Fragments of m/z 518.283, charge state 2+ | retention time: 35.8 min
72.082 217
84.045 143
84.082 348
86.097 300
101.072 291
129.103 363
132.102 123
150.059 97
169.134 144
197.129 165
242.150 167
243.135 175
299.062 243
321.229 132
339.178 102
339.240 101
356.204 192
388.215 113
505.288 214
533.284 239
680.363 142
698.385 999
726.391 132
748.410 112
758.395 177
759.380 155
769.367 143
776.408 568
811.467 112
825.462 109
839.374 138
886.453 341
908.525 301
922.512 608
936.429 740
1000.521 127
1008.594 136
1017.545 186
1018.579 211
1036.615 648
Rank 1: QARPPPEQL
Certainty: 0.90
Elemental formula: C45H74N14O14; From protein: Rho GTPase-activating protein 31 (ARHGAP31, Q2M1Z3); Location: 424-432; Observed mass: 1034.551 Da; Stretches of unproven order: Q1-R3, P4-E7
Ions assigned: 84.045 [imm. E-H2O], 86.097 [imm. L/I], 101.072 [a1], 132.102 [y1], 242.150 [y2-H2O], 243.135 [y2-NH3], 339.178 [b3-NH3], 356.204 [b3], 533.284 [b5-NH3], 680.363 [y6], 748.410 [a7], 758.395 [b7-H2O], 759.380 [b7-NH3], 776.408 [b7], 886.453 [b8-H2O]

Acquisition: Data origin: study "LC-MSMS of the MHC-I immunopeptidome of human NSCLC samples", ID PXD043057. The sample was sourced from Homo sapiens. Experimental condition: material: lung tumor tissue; clinical group: non-small cell lung carcinoma; extract: MHC class I immunoprecipitation (W6/32), eluted peptides. Prep note: protease digestion skipped. Note that the instrument was orbitrap.